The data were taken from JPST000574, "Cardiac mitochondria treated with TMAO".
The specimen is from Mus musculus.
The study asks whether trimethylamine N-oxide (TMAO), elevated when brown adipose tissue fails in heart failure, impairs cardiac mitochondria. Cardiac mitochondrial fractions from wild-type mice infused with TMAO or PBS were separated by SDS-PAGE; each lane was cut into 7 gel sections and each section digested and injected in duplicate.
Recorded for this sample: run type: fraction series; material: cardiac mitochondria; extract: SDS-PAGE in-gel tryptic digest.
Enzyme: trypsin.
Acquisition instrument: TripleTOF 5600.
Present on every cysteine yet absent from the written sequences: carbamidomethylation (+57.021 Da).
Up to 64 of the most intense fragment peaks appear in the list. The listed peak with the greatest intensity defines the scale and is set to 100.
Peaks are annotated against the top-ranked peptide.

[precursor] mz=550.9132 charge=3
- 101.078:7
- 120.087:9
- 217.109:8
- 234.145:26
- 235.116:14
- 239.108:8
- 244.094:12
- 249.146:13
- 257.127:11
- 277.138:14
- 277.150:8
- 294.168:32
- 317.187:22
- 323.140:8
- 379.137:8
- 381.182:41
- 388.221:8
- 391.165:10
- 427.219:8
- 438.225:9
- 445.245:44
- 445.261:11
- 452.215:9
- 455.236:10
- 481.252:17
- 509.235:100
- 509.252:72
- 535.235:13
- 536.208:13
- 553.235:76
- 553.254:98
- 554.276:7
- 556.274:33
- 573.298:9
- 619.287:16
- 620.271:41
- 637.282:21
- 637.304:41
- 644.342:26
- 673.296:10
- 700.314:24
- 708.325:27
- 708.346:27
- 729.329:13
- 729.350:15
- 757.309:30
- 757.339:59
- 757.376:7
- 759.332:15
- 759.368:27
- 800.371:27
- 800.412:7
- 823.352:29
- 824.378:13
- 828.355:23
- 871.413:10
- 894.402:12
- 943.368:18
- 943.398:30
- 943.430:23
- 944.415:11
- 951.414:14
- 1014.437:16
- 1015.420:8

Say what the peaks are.
234.145 is y2 +SK; 381.182 is y3 +M[Oxidation]; 452.215 is y4 +A; 509.235 is y5 +G; 637.304 is y6 +Q; 708.325 is y7 +A; 823.352 is y8 +D; 894.402 is y9 +A; 951.414 is y10 +G; 294.168 is b2 +RH; 438.225 is b4 +SG; 553.254 is b5 +D; 700.314 is b6 +F; 757.339 is b7 +G; 943.398 is b9 +AD; 1014.437 is b10 +A; 388.221 is y4-64; 573.298 is y6-64; 619.287 is y6-18; 620.271 is y6-17; 759.368 is y8-64; 277.138 is b2-17; 535.235 is b5-18; 244.094 is internal GAD

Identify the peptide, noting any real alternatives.
RHSGDFGADAQGAM[Oxidation]SK - 0.99

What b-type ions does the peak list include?
b2, b4, b5, b6, b7, b9 and b10.

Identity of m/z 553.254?
That's b5 at m/z 553.254, in other words the first 5 residues (RHSGD), charge 1+.

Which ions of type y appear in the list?
y2, y3, y4, y5, y6, y7, y8, y9 and y10.

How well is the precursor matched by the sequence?
The theoretical m/z is 550.9145, which gives an error of -2.3 ppm.